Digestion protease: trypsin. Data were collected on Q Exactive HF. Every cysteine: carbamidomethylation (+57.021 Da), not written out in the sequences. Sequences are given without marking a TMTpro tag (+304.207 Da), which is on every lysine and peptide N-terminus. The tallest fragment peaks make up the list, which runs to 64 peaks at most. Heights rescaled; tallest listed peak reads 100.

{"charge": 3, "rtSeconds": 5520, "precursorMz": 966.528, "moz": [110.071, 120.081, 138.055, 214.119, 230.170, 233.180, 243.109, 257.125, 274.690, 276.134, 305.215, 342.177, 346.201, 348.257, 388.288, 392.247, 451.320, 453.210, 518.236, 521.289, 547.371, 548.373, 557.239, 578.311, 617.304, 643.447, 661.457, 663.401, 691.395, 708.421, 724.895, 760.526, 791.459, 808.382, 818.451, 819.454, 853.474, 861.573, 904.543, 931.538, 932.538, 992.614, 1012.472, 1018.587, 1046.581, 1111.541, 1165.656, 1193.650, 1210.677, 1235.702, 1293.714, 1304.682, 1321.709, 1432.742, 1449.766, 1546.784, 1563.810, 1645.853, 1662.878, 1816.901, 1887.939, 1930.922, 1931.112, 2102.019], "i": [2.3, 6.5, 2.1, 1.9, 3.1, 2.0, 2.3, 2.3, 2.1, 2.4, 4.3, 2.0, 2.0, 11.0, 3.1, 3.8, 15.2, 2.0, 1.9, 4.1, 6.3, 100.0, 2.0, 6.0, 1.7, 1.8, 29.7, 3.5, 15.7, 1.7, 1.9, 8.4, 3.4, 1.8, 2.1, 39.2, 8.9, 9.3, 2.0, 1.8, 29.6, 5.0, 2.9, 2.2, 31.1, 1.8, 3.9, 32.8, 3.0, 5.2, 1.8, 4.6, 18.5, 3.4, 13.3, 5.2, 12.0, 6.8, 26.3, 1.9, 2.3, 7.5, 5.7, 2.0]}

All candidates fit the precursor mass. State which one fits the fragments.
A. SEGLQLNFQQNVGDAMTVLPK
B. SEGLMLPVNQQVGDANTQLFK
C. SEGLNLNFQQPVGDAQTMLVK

SEGLQLNFQQNVGDAMTVLPK, option A.

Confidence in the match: 99%
Fragment matches: {"451.320": "y1", "548.373": "y2", "274.690": "y2²⁺", "661.457": "y3", "760.526": "y4", "861.573": "y5", "992.614": "y6", "1235.702": "y9", "392.247": "b1", "521.289": "b2", "578.311": "b3", "691.395": "b4", "819.454": "b5", "932.538": "b6", "1046.581": "b7", "1193.650": "b8", "1321.709": "b9", "1449.766": "b10", "1563.810": "b11", "1662.878": "b12", "643.447": "y3-H2O", "1304.682": "b9-NH3", "1432.742": "b10-NH3", "1546.784": "b11-NH3", "1645.853": "b12-NH3", "1816.901": "b14-H2O", "1887.939": "b15-H2O", "663.401": "a4", "791.459": "a5", "904.543": "a6", "1018.587": "a7", "1165.656": "a8", "1293.714": "a9", "214.119": "int. NV", "243.109": "int. QN", "257.125": "int. QQ", "276.134": "int. FQ", "342.177": "int. QNV", "518.236": "int. NFQQ", "120.081": "F immonium", "305.215": "whole tag"}